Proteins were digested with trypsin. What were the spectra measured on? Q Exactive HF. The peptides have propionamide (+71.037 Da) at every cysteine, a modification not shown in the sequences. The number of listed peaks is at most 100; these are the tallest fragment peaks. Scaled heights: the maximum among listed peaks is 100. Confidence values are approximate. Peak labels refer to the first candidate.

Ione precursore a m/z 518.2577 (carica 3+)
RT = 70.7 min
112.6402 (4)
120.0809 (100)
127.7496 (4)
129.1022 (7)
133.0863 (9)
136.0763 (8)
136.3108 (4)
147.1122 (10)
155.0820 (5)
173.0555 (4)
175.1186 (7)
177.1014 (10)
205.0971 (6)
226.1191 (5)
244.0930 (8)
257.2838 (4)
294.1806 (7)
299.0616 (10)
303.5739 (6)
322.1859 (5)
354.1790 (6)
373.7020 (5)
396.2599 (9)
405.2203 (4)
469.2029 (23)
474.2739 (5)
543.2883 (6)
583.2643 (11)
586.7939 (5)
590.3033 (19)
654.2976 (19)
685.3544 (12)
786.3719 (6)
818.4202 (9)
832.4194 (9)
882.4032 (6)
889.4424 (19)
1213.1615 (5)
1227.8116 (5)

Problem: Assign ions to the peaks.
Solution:
120.0809 immonium F
175.1186 y1
226.1191 int PGA
322.1859 y2
405.2203 y3-CH4SO
469.2029 int PGAQD
543.2883 b6
583.2643 y4
590.3033 y5-CH4SO
654.2976 y5
786.3719 b8
882.4032 y7

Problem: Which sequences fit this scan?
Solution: LGFPGAQDLANM[Oxidation]FR
Conf.: 0.99

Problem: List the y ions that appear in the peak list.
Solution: y1, y2, y4, y5 and y7.

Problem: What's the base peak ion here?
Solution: Identity of m/z 120.0809: immonium F - the immonium ion of phenylalanine.